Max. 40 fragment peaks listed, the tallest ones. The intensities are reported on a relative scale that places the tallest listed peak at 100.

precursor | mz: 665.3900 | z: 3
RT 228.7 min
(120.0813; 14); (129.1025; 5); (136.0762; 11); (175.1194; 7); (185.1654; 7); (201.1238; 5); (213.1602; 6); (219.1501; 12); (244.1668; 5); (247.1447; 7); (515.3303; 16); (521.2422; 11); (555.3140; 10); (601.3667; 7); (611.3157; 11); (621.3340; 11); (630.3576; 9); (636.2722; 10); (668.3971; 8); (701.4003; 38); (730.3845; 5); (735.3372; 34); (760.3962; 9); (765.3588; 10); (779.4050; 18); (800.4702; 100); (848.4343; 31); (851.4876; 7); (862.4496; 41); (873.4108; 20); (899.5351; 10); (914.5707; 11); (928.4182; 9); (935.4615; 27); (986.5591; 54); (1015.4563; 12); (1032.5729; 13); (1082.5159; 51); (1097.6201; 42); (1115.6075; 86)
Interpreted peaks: 129.1025 -> y1-H2O, 244.1668 -> y5^2, 555.3140 -> b6, 601.3667 -> y6, 668.3971 -> b7, 914.5707 -> y9
Possible sequences: {"SPASVIIVEPSLSINGVALK": "strong, 90%"}
Modifications: none
Elemental formula: C90H156N22O28
Theoretical neutral mass: 1993.1459 Da
Precursor error: +1.1 ppm
Share of listed intensity explained: 6%
Bond coverage: 5 of 19
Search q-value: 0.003

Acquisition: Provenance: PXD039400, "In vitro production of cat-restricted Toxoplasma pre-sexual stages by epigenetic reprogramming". Organisms in this study: Homo sapiens and Toxoplasma gondii RH. Experimental condition: strain: RH AP2XII-1 mAID / AP2XI-2 mAID; material: infected human foreskin fibroblast cells; genotype: AP2XII-1 and AP2XI-2 conditional double knockdown (auxin-inducible degron); treatment: indole-3-acetic acid (AP2 depletion); time: 48 h; medium: DMEM with 10% fetal bovine serum. Proteins were subjected to digestion with trypsin. Mass spectrometer: Q Exactive HF.